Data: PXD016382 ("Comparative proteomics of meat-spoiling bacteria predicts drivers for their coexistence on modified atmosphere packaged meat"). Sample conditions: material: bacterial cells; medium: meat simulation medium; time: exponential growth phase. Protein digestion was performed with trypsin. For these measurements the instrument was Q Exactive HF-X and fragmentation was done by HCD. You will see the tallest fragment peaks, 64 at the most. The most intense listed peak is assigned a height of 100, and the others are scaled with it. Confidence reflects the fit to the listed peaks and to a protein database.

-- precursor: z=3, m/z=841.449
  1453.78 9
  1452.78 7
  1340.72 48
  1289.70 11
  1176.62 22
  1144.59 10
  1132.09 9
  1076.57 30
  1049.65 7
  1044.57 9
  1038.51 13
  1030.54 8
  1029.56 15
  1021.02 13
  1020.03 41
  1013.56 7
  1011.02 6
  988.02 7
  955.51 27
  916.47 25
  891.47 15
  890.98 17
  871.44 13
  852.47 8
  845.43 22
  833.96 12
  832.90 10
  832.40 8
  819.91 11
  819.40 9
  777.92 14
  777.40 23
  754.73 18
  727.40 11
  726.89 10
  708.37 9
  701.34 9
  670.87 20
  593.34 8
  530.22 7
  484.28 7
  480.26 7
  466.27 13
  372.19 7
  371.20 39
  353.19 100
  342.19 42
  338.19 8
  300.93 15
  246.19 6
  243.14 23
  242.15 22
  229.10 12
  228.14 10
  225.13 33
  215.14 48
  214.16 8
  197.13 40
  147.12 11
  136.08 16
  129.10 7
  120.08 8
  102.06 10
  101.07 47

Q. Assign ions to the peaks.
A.
101.07 → imm(Q)
102.06 → a1
120.08 → imm(F)
129.10 → y1-H2O
136.08 → imm(Y)
147.12 → y1
214.16 → int LQ-CO
215.14 → a2
225.13 → b2-H2O
228.14 → int NL
242.15 → int LQ
243.14 → b2
246.19 → y2
353.19 → b3-H2O
371.20 → b3
466.27 → b4-H2O
480.26 → y4
484.28 → b4
593.34 → y5
708.37 → y6
726.89 → y12²⁺
833.96 → y14²⁺
845.43 → y7
852.47 → y8-CH4SO
890.98 → y15²⁺
916.47 → y8
955.51 → y16²⁺
988.02 → y17-CH4SO²⁺
1011.02 → y17-H2O²⁺
1020.03 → y17²⁺
1029.56 → y9
1044.57 → y18-CH4SO²⁺
1076.57 → y18²⁺
1132.09 → y19-NH3²⁺
1176.62 → y10
1289.70 → y11
1452.78 → y12
1453.78 → y12+i

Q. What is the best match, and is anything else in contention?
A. ELQLEENLTYLFIAHDLSM[Oxidation]VK
Match confidence: near certain

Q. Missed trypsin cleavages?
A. No.

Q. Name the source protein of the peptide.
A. ABC transporter ATP-binding protein (oppF, A0A1D2KE04, Brochothrix thermosphacta), residues 199 to 219.

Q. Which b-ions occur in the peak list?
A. b2, b3 and b4.